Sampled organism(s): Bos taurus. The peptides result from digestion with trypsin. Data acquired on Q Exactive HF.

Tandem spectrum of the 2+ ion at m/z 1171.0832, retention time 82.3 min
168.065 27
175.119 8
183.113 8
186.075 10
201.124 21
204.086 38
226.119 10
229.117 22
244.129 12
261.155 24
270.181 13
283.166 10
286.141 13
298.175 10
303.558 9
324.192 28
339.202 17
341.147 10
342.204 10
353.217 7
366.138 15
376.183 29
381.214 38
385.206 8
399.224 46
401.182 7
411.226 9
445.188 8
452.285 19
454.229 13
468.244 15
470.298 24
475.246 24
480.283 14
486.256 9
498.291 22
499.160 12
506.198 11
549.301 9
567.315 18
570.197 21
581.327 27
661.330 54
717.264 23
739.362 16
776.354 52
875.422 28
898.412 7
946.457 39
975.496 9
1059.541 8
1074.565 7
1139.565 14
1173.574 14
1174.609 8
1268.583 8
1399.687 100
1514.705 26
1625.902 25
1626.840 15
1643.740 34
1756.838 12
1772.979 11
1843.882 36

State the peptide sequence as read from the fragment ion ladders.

Precursor at m/z 1171.0832 and 2+, hence neutral mass 2340.152 Da.

The y ions, taken from the C-terminus, build up from water plus a proton (19.018):
y2 261.155: +242.137 = possibly E + L/I, or K + N
y3 376.183: +115.028 = possibly D
y4 475.246: +99.063 = V
y5 661.330: +186.084 = W
y6 776.354: +115.024 = D
y7 875.422: +99.068 = V
y8 946.457: +71.035 = A
y9 1059.541: +113.084 = L/I
y10 1173.574: +114.033 = N
y12 1399.687: +226.113 = possibly E + P
y13 1514.705: +115.018 = D
y14 1643.740: +129.035 = E
y15 1756.838: +113.098 = L/I
y16 1843.882: +87.044 = S
The gap from the last y ion to the whole peptide (MH+) is 497.28, which corresponds to a gap that this step does not resolve

b series from the N-terminal end, starting value H+ (1.007):
b2 229.117: +228.110 = possibly D + L/I, or E + V, or M + P
b3 342.204: +113.087 = L/I
b4 399.224: +57.020 = G
b5 498.291: +99.067 = V

Combined: [228.110 Da]LGVSLED[226.113 Da]NLAVDWV[115.028 Da][242.137 Da]. These steps give only the mass of each gap. Each L may be isoleucine.

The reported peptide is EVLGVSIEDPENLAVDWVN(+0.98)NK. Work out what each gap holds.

228.110 = EV (calculated 228.111)
226.113 = PE (calculated 226.095)
115.028 = N(+0.98) (calculated 115.027)
242.137 = NK (calculated 242.138)
Calculated mass 2340.149 Da; observed 2340.152 Da.

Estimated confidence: 98%
Peak assignments:
261.155,y2
376.183,y3
475.246,y4
661.330,y5
776.354,y6
875.422,y7
946.457,y8
1059.541,y9
1173.574,y10
1399.687,y12
1514.705,y13
1643.740,y14
1756.838,y15
1843.882,y16
229.117,b2
342.204,b3
399.224,b4
498.291,b5
244.129,y2-NH3
324.192,b3-H2O
381.214,b4-H2O
480.283,b5-H2O
567.315,b6-H2O
201.124,a2
470.298,a5
270.181,internal VLG
341.147,internal PEN
401.182,internal VDW
454.229,internal PENL